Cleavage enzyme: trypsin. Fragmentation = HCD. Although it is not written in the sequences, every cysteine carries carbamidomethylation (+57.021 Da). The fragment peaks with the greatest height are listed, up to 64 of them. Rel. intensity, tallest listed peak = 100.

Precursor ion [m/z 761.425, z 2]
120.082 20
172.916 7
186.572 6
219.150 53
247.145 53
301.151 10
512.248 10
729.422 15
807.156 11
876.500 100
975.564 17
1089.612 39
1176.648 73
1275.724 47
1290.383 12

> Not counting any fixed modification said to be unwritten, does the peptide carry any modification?
None to report.

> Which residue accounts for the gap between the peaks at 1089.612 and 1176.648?
A gap of 87.036 fits serine (S), residue mass 87.032.

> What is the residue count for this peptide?
Number of residues: 13.

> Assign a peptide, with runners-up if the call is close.
VFVSNVFNVDILR, confident

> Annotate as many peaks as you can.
{"y6": 729.422, "y7": 876.500, "y8": 975.564, "y9": 1089.612, "y10": 1176.648, "y11": 1275.724, "b2": 247.145, "a2": 219.150, "VSN internal": 301.151, "Imm-F": 120.082}

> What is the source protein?
Ligand-gated cation channel ZACN (ZACN, Q401N2), residues 66 to 78.

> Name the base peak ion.
The ion observed at m/z 876.500 is y7. It represents the last 7 residues (FNVDILR), charge 1+.

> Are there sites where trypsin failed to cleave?
It has none.